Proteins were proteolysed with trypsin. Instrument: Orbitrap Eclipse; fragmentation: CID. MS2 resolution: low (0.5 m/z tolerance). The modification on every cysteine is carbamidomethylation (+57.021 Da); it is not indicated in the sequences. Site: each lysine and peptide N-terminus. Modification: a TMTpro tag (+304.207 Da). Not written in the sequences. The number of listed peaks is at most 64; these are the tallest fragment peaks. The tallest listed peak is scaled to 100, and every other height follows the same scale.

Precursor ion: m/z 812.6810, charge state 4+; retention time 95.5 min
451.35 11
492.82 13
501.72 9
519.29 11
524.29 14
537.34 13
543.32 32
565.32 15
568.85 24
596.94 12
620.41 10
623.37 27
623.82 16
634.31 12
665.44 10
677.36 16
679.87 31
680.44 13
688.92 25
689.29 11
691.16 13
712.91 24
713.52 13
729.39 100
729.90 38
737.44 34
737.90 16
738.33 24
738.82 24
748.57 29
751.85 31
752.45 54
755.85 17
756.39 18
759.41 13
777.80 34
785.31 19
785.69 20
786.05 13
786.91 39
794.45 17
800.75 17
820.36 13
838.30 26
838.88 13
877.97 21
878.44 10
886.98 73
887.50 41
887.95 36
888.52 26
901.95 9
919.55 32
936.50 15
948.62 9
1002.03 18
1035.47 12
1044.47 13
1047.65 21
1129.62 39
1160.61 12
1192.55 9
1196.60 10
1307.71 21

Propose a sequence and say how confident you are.
TAAGLDDVLDTVEAVDICTPTPTHK (99%)

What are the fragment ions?
y1 451.35
y4 786.91
y13++ 886.98
b8 1047.65
b12++ 738.82
b14++ 838.88
b7 or y24+++ 948.62